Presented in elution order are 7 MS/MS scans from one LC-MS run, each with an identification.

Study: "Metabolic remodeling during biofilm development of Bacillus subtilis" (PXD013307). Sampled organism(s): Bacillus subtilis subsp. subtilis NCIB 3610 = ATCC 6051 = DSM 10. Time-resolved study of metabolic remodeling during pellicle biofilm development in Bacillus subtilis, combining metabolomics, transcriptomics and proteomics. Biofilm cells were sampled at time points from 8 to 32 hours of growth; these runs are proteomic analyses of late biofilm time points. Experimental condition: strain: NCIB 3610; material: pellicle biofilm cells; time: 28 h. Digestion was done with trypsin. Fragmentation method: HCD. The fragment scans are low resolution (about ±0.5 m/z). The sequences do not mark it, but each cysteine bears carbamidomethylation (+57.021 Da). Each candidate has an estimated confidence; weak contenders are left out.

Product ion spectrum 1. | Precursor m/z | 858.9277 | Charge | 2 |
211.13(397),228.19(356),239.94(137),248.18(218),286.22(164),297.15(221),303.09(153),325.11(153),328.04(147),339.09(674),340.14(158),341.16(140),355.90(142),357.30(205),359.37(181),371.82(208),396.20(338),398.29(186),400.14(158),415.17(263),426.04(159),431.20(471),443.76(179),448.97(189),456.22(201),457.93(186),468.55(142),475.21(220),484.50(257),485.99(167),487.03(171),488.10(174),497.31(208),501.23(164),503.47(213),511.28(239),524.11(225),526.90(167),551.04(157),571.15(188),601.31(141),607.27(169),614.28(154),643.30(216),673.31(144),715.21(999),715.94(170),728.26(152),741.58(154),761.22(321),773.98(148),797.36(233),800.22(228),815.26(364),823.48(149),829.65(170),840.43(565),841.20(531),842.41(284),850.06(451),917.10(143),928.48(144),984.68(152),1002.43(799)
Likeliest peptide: ARQFPDQLSGGEQQR, probability 99%
Monoisotopic mass: 1715.8339 Da
Precursor error: +4.0 ppm
Intensity explained: 33%
From protein: Cell division ATP-binding protein FtsE (ftsE, O34814)
Assignments: 211.13 = b2-NH3; 228.19 = b2; 303.09 = y2; 328.04 = a3; 339.09 = b3-NH3; 431.20 = y3; 475.21 = a4; 715.21 = b6; 761.22 = y7; 823.48 = y14++; 850.06 = parent-H2O++; 1002.43 = y9

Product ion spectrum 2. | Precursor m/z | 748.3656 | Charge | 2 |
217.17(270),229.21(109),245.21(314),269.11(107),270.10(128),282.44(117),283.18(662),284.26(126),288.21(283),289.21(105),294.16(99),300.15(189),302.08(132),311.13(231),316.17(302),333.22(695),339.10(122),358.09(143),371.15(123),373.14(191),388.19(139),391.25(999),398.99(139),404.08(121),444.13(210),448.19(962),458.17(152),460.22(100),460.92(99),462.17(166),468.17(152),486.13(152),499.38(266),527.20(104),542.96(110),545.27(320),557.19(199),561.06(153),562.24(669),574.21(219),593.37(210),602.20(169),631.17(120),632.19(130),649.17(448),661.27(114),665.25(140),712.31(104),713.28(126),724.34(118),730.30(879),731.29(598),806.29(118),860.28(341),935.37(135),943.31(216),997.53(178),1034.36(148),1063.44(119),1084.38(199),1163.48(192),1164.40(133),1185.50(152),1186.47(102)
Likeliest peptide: FYTSHGLEVEWK, probability 99%
Monoisotopic mass: 1494.7143 Da
Precursor error: +1.5 ppm
Intensity explained: 31%
From protein: Putative prophage capsid protein XkdG (xkdG, P54327)
Assignments: 283.18 = a2; 311.13 = b2; 316.17 = y2-NH3; 333.22 = y2; 444.13 = y3-H2O; 462.17 = y3; 499.38 = b4 or y8++; 542.96 = y9++; 561.06 = y4; 593.37 = y10++; 806.29 = b7; 860.28 = y7; 935.37 = b8; 997.53 = y8; 1034.36 = b9; 1084.38 = y9; 1163.48 = b10; 1164.40 = b10 isotope; 1185.50 = y10; 1186.47 = y10 isotope

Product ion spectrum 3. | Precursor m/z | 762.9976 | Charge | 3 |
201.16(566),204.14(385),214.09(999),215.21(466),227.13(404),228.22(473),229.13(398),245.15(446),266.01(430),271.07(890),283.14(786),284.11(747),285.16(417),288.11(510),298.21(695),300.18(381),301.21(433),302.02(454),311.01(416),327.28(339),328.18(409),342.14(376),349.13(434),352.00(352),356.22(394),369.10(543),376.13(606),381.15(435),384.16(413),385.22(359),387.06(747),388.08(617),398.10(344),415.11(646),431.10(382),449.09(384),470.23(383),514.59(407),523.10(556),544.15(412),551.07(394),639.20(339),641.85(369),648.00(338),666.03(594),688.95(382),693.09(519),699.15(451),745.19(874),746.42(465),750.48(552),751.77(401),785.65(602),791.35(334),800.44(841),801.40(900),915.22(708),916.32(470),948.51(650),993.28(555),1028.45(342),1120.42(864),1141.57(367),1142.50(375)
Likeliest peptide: STNGEDIADYTGDFYDRYGK, probability 90%
Monoisotopic mass: 2285.9713 Da
Precursor error: -0.1 ppm
Intensity explained: 15%
From protein: UPF0603 protein YdjH (ydjH, O35004)
Assignments: 204.14 = y2; 523.10 = y4; 693.09 = y11++; 750.48 = y12++; 801.40 = y6; 948.51 = y7; 993.28 = y17++; 1120.42 = y9

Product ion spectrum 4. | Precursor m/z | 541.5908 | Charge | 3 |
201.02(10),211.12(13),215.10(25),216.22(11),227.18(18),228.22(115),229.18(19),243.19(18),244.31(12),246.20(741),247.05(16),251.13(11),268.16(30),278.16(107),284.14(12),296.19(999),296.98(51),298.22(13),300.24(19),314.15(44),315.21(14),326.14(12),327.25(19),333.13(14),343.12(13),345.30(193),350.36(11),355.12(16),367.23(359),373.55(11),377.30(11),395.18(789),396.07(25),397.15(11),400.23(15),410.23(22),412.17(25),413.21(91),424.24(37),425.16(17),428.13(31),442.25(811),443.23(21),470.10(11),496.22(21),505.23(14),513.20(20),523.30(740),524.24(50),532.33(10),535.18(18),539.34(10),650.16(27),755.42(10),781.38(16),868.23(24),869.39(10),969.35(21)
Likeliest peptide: GAGEILLTSMDSDGEK, probability 90%
Monoisotopic mass: 1621.7505 Da
Precursor error: +0.0 ppm
Intensity explained: 18%
From protein: Imidazole glycerol phosphate synthase subunit HisF (hisF, O34727)
Assignments: 268.16 = y5++; 410.23 = b5-H2O; 413.21 = b9-H2O++ or b9-NH3++; 428.13 = b5; 513.20 = a6; 523.30 = b6-H2O; 524.24 = b6-H2O isotope; 650.16 = y6; 868.23 = y8; 869.39 = y8 isotope; 969.35 = y9

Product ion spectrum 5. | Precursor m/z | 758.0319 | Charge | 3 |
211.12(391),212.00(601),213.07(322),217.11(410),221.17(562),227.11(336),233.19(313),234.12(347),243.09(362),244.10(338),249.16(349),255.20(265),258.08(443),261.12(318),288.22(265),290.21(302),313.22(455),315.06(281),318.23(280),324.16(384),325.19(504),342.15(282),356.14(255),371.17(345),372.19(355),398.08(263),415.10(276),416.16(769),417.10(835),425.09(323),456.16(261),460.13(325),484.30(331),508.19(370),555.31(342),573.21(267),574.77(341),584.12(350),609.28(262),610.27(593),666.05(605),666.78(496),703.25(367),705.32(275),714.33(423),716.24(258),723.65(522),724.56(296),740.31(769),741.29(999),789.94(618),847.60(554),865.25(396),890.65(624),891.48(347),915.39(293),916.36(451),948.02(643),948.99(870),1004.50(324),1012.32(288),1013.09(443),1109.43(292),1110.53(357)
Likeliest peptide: GAPNTFIVTDM(ox)PFMSYHLSK, probability 90%
Monoisotopic mass: 2271.0704 Da
Precursor error: +1.5 ppm
Intensity explained: 10%
From protein: 3-methyl-2-oxobutanoate hydroxymethyltransferase (panB, P52996)
Assignments: 234.12 = y2; 484.30 = y4; 573.21 = b11-H2O++; 716.24 = y6-H2O; 865.25 = y7; 916.36 = y15++; 1012.32 = y8; 1109.43 = y9

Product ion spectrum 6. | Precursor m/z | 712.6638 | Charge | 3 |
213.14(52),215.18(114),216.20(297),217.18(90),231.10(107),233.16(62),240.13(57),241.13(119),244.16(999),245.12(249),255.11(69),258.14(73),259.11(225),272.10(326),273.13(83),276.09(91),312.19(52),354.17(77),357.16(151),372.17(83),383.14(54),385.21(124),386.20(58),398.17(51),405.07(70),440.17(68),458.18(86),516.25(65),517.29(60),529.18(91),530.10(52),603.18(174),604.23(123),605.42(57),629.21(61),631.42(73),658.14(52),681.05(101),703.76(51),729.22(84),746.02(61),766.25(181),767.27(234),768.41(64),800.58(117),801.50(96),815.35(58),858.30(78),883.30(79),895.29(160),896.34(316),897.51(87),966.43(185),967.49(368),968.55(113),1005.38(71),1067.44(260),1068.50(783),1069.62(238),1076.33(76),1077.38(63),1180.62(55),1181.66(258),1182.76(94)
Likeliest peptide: EELFQEVGQAFEAEHNMK, probability 90%
Monoisotopic mass: 2134.9630 Da
Precursor error: +3.1 ppm
Intensity explained: 17%
From protein: SPbeta prophage-derived aminoglycoside N(3')-acetyltransferase-like protein YokD (yokD, O32003)
Assignments: 231.10 = a2; 241.13 = b2-H2O; 259.11 = b2; 354.17 = b3-H2O; 372.17 = b3; 529.18 = y4; 603.18 = y10++; 629.21 = b5-H2O; 658.14 = y5; 681.05 = y12++; 729.22 = y6; 800.58 = y14-H2O++; 1005.38 = y8; 1076.33 = y9; 1077.38 = y9 isotope

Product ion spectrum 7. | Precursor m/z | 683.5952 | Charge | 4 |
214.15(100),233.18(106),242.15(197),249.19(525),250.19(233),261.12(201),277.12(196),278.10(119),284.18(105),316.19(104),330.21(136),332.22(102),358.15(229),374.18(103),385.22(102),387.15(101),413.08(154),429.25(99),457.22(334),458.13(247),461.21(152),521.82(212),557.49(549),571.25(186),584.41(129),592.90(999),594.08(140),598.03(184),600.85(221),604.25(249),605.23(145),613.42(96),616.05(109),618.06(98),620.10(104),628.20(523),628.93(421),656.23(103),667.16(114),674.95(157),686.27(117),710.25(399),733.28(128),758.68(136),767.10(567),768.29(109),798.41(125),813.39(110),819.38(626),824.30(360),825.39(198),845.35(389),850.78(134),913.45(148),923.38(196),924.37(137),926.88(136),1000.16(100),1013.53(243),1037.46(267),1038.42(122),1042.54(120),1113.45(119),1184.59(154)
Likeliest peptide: YLPPYVFYGVNYAAAEDISHSAKR, probability 99%
Monoisotopic mass: 2730.3442 Da
Precursor error: +2.7 ppm
Intensity explained: 49%
From protein: General stress protein 14 (ywrO, P80871)
Assignments: 249.19 = a2; 277.12 = b2; 374.18 = y3 or b3; 457.22 = y8++; 461.21 = y4; 521.82 = y9++; 557.49 = y10++; 592.90 = y11++; 628.20 = y12++; 710.25 = y13++; 733.28 = b6; 767.10 = y14++; 798.41 = y7; 819.38 = y22+++; 845.35 = b15++ or y16++; 913.45 = y8; 926.88 = y17++; 1000.16 = y18++; 1042.54 = y9; 1113.45 = y10; 1184.59 = y11